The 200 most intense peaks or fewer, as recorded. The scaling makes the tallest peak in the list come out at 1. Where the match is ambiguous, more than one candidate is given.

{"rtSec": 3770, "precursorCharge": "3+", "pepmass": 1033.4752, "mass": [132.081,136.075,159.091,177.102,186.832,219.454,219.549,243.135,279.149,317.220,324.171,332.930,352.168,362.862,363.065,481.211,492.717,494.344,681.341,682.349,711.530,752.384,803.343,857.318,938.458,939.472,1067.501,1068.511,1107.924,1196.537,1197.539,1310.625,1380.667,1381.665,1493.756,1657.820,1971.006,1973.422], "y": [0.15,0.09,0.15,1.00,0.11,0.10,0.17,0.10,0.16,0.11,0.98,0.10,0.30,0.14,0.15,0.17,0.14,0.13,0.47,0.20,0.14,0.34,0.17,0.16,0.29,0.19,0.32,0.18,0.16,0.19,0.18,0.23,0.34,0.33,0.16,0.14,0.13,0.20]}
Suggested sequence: (+57.02)-FFETC(+57.02)DLDNDKYIALEEWAGC(+57.02)FGIK
Confidence in the match: possible
Precursor neutral mass: 3097.404 Da
Peak labels: y3 (317.220); y6 (681.341); y7 (752.384); y8 (938.458); y9 (1067.501); y10 (1196.537); y12 (1380.667); y13 (1493.756); b2 (352.168); b3 (481.211); b6 (857.318); a1 (177.102); a2 (324.171); internal LE (243.135); immonium Y (136.075); immonium W (159.091); y6 13C (682.349); y9 13C (1068.511); y10 13C (1197.539); y12 13C (1381.665)

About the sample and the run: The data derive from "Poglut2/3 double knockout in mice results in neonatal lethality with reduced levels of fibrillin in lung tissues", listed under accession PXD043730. Sample organism: Mus musculus. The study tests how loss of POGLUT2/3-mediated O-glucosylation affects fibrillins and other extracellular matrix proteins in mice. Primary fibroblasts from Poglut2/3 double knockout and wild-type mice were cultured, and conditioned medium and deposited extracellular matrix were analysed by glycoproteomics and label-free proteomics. enzyme=trypsin. Peptides were fragmented with HCD and the spectra were recorded on Q Exactive.